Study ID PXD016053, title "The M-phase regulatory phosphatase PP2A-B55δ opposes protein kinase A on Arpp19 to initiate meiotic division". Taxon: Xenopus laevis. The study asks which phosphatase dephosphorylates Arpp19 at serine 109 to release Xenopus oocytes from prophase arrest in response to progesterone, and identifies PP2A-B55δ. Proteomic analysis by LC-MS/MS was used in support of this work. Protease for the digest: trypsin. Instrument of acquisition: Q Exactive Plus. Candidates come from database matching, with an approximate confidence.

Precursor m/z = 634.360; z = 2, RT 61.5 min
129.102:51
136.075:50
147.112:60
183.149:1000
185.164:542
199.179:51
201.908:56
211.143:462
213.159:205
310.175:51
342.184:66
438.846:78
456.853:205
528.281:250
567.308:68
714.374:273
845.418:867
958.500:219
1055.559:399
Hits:
1. VLPIMFGSLYK (confident)
Share of listed intensity explained: 92%
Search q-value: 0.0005
From protein: Serine/threonine protein phosphatase 2A regulatory subunit (ppp2r5b.L, Q6DFL3)
Precursor neutral mass: 1266.705 Da
Order not shown by the fragments: V1-L2, G7-L9
Fragment assignments: 129.102 is y(1)-H2O | 136.075 is immonium Y | 147.112 is y(1) | 183.149 is int LP-CO | 185.164 is a(2) | 211.143 is int LP | 213.159 is b(2) | 310.175 is y(2) | 342.184 is int PIM | 528.281 is y(9)++ | 567.308 is y(5) | 714.374 is y(6) | 845.418 is y(7) | 958.500 is y(8) | 1055.559 is y(9)